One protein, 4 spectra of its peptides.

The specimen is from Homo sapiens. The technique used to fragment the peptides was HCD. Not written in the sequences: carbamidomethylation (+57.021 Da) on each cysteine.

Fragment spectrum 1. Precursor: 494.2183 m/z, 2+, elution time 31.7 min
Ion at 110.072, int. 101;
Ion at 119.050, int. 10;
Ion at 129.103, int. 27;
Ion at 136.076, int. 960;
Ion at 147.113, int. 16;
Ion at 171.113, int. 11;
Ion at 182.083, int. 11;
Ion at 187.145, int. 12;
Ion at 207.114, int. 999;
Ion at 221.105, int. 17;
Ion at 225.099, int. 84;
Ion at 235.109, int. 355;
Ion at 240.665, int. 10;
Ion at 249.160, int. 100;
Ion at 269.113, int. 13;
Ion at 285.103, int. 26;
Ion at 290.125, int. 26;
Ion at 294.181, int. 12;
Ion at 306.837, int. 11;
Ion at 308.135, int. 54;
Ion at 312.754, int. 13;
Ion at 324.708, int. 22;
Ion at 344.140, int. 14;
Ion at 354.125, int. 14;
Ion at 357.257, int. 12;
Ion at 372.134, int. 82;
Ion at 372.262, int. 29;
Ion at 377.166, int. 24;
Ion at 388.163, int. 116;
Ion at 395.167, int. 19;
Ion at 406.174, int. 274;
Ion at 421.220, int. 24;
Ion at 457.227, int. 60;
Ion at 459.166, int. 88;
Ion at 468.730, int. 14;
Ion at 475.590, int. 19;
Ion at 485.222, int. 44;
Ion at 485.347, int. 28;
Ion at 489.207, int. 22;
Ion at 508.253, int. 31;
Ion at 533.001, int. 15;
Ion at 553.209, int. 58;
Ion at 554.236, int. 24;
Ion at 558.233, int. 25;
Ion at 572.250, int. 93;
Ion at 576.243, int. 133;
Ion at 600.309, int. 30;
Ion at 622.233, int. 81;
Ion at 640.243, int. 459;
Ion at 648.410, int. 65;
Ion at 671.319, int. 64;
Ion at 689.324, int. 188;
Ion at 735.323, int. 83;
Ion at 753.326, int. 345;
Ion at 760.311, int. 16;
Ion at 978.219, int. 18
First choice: AYISM[+15.9949]HSY, confident
Fragment matches: 110.072 (immonium H) | 136.076 (immonium Y) | 182.083 (y1) | 207.114 (a2) | 225.099 (HS internal) | 235.109 (b2) | 269.113 (y2) | 285.103 (M[+15.9949]H internal) | 354.125 (SM[+15.9949]H-H2O internal) | 372.134 (SM[+15.9949]H internal) | 377.166 (y6++) | 388.163 (y3-H2O) | 406.174 (y3) | 459.166 (SM[+15.9949]HS internal) | 485.222 (ISM[+15.9949]H internal) | 553.209 (y4) | 576.243 (y5-CH4SO) | 622.233 (y5-H2O) | 640.243 (y5) | 689.324 (y6-CH4SO) | 735.323 (y6-H2O) | 753.326 (y6)

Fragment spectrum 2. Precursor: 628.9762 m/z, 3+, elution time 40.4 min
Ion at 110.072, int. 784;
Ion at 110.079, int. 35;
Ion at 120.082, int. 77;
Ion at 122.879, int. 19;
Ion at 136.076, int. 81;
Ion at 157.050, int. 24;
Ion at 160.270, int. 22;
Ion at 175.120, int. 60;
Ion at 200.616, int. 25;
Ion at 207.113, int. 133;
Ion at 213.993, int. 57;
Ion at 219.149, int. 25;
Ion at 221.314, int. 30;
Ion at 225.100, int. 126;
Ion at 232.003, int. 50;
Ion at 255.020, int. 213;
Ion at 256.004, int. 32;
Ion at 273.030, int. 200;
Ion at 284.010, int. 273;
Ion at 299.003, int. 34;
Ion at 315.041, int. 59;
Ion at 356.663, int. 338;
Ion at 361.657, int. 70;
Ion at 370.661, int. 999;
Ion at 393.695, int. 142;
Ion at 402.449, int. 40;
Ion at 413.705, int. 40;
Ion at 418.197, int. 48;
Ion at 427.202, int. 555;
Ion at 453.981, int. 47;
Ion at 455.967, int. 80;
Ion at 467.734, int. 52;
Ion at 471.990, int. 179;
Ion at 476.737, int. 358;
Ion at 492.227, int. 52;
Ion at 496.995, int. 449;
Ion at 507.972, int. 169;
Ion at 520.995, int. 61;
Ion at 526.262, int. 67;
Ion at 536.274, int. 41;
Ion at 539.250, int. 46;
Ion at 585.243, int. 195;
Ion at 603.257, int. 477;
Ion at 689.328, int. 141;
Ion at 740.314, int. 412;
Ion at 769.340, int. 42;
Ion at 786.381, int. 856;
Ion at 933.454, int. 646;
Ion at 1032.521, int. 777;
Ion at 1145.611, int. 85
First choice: HSYSQHIVFPYSYTR, confident
Fragment matches: 110.072 (immonium H) | 120.082 (immonium F) | 136.076 (immonium Y) | 175.120 (y1) | 225.100 (b2) | 361.657 (b6-H2O++) | 370.661 (b6++) | 393.695 (y6++) | 418.197 (b7-H2O++) | 427.202 (b7++) | 467.734 (b8-H2O++) | 476.737 (b8++) | 526.262 (y4) | 585.243 (b5-H2O) | 603.257 (b5) | 689.328 (y5) | 740.314 (b6) | 786.381 (y6) | 933.454 (y7) | 1032.521 (y8) | 1145.611 (y9)

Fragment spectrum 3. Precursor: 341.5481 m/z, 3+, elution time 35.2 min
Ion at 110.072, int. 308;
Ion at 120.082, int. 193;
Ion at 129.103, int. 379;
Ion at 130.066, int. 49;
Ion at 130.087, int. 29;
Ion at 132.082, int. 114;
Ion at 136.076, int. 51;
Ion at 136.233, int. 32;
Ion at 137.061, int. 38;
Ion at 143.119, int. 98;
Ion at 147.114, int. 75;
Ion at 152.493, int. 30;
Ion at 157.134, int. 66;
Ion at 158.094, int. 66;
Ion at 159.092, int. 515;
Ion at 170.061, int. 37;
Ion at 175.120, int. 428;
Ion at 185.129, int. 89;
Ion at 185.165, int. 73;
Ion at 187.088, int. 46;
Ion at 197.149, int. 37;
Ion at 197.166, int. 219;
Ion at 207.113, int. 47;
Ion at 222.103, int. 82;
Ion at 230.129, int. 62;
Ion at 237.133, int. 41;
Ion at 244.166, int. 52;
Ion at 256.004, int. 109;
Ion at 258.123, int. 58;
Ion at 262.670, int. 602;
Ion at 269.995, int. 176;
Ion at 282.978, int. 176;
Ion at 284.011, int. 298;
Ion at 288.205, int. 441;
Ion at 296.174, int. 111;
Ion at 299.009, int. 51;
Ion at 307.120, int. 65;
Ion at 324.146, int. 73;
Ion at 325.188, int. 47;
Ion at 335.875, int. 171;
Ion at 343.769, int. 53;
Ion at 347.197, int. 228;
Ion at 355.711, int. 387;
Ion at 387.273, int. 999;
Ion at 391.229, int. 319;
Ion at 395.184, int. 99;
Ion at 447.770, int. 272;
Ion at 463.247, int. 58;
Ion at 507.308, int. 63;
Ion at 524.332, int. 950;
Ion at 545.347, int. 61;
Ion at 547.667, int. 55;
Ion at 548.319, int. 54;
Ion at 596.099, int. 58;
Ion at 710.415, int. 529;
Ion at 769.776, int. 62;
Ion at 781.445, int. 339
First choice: KIAWHVIR, confident
Fragment matches: 110.072 (immonium H) | 157.134 (IA-CO internal) | 158.094 (y1-NH3) | 159.092 (immonium W) | 175.120 (y1) | 185.129 (IA internal) | 230.129 (AW-CO internal) | 237.133 (HV internal) | 258.123 (AW internal) | 262.670 (y4++) | 288.205 (y2) | 324.146 (WH internal) | 335.875 (p-NH3+++) | 347.197 (y5-NH3++) | 355.711 (y5++) | 387.273 (y3) | 391.229 (y6++) | 395.184 (AWH internal) | 447.770 (y7++) | 507.308 (y4-NH3) | 524.332 (y4) | 710.415 (y5) | 781.445 (y6)

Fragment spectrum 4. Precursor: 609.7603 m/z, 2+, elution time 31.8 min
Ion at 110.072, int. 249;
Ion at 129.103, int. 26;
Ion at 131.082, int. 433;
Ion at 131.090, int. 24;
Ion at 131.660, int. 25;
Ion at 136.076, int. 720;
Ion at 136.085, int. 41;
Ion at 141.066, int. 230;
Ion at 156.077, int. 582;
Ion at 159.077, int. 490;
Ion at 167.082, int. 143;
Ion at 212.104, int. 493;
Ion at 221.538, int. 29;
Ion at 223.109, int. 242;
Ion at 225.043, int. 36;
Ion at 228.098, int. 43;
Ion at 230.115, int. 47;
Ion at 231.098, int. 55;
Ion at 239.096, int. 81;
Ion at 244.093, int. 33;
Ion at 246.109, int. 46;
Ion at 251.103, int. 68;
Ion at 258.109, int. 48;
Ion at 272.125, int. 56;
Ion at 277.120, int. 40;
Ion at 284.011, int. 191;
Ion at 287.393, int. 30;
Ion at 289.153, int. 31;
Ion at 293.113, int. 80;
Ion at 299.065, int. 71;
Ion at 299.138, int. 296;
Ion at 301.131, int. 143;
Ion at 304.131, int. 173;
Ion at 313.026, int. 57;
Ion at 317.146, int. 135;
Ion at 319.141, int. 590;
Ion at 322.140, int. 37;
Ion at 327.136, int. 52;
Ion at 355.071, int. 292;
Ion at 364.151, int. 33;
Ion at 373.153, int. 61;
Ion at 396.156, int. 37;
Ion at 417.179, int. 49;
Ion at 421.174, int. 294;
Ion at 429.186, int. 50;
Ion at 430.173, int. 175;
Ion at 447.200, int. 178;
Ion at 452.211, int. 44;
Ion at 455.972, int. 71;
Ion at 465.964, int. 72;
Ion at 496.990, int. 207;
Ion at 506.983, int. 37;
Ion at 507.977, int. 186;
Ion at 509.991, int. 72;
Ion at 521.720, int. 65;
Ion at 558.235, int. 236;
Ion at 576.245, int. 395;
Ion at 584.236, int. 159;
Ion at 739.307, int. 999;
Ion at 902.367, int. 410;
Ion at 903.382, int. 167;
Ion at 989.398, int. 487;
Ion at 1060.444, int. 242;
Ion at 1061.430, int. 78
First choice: ASASYYEQYH, confident
Fragment matches: 110.072 (immonium H) | 131.082 (a2) | 136.076 (immonium Y) | 141.066 (b2-H2O) | 156.077 (y1) | 159.077 (b2) | 212.104 (b3-H2O) | 223.109 (SY-CO internal) | 228.098 (SAS-H2O internal) | 230.115 (b3) | 246.109 (SAS internal) | 251.103 (SY internal) | 258.109 (EQ internal) | 289.153 (a4) | 293.113 (YE internal) | 299.138 (b4-H2O) | 301.131 (y2-H2O) | 304.131 (ASY-H2O internal) | 317.146 (b4) | 319.141 (y2) | 322.140 (ASY internal) | 327.136 (YY internal) | 421.174 (YEQ internal) | 430.173 (y3-NH3) | 447.200 (y3) | 521.720 (y8-H2O++) | 558.235 (y4-H2O) | 576.245 (y4) | 584.236 (YYEQ internal) | 739.307 (y5) | 902.367 (y6) | 989.398 (y7) | 1060.444 (y8)

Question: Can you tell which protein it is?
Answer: Carboxypeptidase B2 (CPB2, Q96IY4).

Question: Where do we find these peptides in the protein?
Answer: ASASYYEQYH (115-124), AYISMHSY (305-312), HSYSQHIVFPYSYTR (310-324), KIAWHVIR (414-421).

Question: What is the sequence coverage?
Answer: 38 out of 423 residues (9%).